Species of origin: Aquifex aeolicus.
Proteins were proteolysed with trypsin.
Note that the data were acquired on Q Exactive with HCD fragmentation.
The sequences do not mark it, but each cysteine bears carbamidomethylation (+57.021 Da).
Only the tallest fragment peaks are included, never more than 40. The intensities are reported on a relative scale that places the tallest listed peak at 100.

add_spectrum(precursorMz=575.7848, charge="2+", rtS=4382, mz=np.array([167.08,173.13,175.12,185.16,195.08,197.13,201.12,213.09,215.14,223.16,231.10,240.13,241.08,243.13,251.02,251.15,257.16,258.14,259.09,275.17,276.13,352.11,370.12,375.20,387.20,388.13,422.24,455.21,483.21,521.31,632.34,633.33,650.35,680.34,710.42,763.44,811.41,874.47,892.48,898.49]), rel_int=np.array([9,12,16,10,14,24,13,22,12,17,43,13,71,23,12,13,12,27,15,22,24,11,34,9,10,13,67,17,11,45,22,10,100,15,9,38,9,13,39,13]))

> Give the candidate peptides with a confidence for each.
EEEIEVFQK
Estimated confidence: high, 99%
Alternative assignments: none

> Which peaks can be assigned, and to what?
215.14 [int EI-CO]; 231.10 [a(2)+]; 241.08 [b(2)-H2O+]; 243.13 [int EI]; 257.16 [y(2)-H2O+]; 258.14 [y(2)-NH3+]; 259.09 [b(2)+]; 275.17 [y(2)+]; 276.13 [int FQ]; 370.12 [b(3)-H2O+]; 375.20 [int VFQ]; 388.13 [b(3)+]; 422.24 [y(3)+]; 483.21 [b(4)-H2O+]; 521.31 [y(4)+]; 632.34 [y(5)-H2O+]; 650.35 [y(5)+]; 763.44 [y(6)+]; 874.47 [y(7)-H2O+]; 892.48 [y(7)+]

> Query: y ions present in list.
y2, y3, y4, y5, y6 and y7.

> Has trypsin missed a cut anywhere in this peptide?
None present.

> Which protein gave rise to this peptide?
Glutamyl-tRNA(Gln) amidotransferase subunit C (gatC, O67904), residues 20 to 28.

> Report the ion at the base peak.
The ion y(5)+ accounts for m/z 650.35: the last 5 residues (EVFQK), charge 1+.